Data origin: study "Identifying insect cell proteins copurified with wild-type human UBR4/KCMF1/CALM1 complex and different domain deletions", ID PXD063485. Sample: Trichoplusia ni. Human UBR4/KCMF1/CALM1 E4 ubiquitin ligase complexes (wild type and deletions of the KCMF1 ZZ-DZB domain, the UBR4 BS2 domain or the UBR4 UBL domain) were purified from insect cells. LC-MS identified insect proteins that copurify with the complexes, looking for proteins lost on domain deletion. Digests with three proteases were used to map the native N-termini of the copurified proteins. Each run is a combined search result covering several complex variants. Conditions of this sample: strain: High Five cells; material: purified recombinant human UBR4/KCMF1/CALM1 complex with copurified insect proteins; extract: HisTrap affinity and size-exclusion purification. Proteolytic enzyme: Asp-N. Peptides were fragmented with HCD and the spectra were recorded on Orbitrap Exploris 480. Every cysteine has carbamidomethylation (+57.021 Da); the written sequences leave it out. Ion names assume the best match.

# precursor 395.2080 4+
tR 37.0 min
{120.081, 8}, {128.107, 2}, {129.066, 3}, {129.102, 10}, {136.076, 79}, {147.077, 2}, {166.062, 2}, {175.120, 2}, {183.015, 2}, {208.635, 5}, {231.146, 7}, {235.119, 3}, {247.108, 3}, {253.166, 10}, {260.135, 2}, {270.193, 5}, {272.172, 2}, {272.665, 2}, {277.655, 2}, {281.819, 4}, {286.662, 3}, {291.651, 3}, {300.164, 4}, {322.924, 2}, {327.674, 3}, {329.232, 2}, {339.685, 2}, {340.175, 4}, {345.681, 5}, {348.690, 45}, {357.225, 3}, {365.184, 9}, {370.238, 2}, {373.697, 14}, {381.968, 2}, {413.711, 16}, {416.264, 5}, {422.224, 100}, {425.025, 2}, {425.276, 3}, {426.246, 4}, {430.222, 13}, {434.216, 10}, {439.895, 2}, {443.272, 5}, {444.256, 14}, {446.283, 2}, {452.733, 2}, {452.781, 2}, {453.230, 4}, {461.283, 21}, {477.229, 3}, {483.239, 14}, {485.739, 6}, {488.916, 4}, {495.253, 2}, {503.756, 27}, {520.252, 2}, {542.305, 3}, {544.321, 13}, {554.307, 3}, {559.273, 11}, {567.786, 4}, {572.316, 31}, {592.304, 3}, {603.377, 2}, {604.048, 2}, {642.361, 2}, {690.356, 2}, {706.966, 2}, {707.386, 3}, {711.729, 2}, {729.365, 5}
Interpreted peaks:
- y3, 453.23
- y5^2, 373.70
- y6^2, 422.22
- y6^3, 281.82
- y7^2, 503.76
- y8^2, 567.79
- y11^3, 488.92
- b2, 270.19
- b3, 357.23
- b4, 444.26
- b5, 572.32
- b5^2, 286.66
- y4-17, 592.30
- y5-17, 729.37
- y5-17^2, 365.18
- y6-17^2, 413.71
- y8-17^2, 559.27
- b2-17, 253.17
- b4-18, 426.25
- b5-18, 554.31
- b5-18^2, 277.66
- a3, 329.23
- a4, 416.26
- a5, 544.32
- int PH, 235.12
- immonium F, 120.08
- immonium Y, 136.08
Proposed sequence: LRSSQYPHRMRF
Confidence in the match: 0.99
Elemental formula: C69H108N24O17S; Calculated mass: 1576.8045 Da; Precursor error: -1.0 ppm; Matched intensity: 63%; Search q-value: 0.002; Source protein: Large ribosomal subunit protein eL6 (LOC113503104, A0A7E5WJ27); Residues: 261-272; Observed mass: 1576.803 Da; Termini: one end was not made by the enzyme; Order not fixed by the main ion series: H8-R9, M10-F12